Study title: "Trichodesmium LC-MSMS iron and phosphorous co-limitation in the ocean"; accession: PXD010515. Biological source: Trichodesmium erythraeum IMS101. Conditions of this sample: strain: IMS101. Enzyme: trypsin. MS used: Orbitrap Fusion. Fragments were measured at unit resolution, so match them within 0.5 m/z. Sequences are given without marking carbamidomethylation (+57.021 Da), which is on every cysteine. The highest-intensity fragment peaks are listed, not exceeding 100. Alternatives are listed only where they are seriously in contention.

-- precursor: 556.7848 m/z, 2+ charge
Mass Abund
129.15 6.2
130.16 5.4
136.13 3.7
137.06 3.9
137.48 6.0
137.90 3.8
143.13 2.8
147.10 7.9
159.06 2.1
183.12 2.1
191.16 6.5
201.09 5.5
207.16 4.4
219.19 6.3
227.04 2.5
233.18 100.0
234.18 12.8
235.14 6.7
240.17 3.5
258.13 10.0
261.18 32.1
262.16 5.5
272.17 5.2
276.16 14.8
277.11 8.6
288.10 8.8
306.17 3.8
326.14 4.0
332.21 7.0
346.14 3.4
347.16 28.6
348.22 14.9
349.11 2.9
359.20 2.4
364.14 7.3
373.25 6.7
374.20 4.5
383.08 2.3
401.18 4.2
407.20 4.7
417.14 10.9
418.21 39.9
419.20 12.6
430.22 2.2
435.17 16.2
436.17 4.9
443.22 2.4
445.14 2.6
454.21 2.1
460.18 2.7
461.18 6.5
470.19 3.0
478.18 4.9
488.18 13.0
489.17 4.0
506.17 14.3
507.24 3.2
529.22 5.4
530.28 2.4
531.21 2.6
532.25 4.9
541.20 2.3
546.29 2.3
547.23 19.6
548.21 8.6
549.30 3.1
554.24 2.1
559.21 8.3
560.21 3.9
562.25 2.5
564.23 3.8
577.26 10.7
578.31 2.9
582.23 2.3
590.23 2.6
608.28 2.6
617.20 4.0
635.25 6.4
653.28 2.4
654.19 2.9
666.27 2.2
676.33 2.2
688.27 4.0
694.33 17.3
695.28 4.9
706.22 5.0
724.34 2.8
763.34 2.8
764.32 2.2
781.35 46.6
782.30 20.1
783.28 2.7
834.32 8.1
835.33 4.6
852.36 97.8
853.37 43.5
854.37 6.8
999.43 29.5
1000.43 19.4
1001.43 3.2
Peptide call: IFASFEAAEK
Estimated confidence: very high, 99%
Error: +0.1 ppm
Share of listed intensity explained: 60%
Backbone bonds with an ion: 9 of 9
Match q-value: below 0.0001
Protein's organism: Trichodesmium erythraeum
Precursor neutral mass: 1111.555 Da
Order taken from the database: none
Assigned peaks: y1 at 147.10, y2 at 276.16, y3 at 347.16, y4 at 418.21, y5 at 547.23, y6 at 694.33, y7 at 781.35, y8 at 852.36, y9 at 999.43, b2 at 261.18, b3 at 332.21, b4 at 419.20, y2-18 at 258.13, y5-18 at 529.22, y6-18 at 676.33, y7-18 at 763.34, y8-18 at 834.32, a2 at 233.18, y5 iso1 at 548.21, y7 iso1 at 782.30, y8 iso1 at 853.37, y9 iso1 at 1000.43